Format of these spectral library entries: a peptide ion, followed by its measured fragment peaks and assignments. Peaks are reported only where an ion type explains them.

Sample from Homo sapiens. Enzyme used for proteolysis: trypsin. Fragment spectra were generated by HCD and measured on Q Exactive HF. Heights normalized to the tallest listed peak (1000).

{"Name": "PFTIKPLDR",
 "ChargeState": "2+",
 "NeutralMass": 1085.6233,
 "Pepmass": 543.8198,
 "x": [500.282, 217.133, 842.508, 175.119, 628.377, 245.128, 346.176, 741.462, 495.294, 120.081, 328.165, 534.813, 187.144, 421.758, 486.291, 441.249, 314.691, 412.752, 249.124, 431.265, 215.139, 242.186, 483.255, 459.262, 912.518],
 "intensity": [1000, 960, 813, 571, 556, 538, 499, 391, 318, 241, 230, 225, 212, 181, 114, 88, 83, 77, 75, 61, 60, 56, 56, 49, 44],
 "ion": ["y4", "a2", "y7", "y1", "y5", "b2", "b3", "y6", "y8++", "F immonium", "b3-H2O", "parent-H2O++", "internal-TI-CO", "y7++", "y8-H2O++", "b4-H2O", "y5++", "y7-H2O++", "internal-FT", "a4", "internal-TI", "internal-IK", "y4-NH3", "b4", "b8"]}
Estimated probability: 99%